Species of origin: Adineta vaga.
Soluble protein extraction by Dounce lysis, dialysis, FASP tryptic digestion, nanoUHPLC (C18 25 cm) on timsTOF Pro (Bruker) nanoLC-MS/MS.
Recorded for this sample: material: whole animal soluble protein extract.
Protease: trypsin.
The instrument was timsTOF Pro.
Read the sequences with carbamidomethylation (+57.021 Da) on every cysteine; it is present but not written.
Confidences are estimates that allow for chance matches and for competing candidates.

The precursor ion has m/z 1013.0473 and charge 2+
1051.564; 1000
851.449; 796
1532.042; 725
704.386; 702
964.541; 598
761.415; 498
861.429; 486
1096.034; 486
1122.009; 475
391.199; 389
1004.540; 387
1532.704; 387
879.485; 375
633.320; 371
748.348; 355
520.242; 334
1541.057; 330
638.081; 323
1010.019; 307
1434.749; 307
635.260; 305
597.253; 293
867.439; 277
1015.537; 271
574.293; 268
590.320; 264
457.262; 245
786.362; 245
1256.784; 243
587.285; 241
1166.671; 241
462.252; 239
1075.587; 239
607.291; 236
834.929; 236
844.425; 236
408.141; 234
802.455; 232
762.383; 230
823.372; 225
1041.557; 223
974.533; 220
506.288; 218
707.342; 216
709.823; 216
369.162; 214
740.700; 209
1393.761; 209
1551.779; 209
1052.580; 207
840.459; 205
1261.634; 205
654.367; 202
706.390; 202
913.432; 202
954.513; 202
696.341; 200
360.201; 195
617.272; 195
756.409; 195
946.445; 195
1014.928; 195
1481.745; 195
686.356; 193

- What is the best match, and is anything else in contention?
  IELNYDLLSLFEIDISK
Reliability: confident

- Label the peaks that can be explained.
  462.25 (y4), 704.39 (y6), 851.45 (y7), 964.54 (y8), 1051.56 (y9), 633.32 (b5), 748.35 (b6), 861.43 (b7), 974.53 (b8), 844.43 (b7-NH3), 1004.54 (precursor-NH3 2+), 391.20 (internal LNY), 520.24 (internal ELNY)

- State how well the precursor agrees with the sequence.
  Computed m/z 1013.0432, giving +4.1 ppm error.

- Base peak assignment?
  For m/z 1051.564, the assignment is y9: the last 9 residues (SLFEIDISK), charge 1+.

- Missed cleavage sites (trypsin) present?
  Zero missed sites.

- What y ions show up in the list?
  y4, y6, y7, y8 and y9.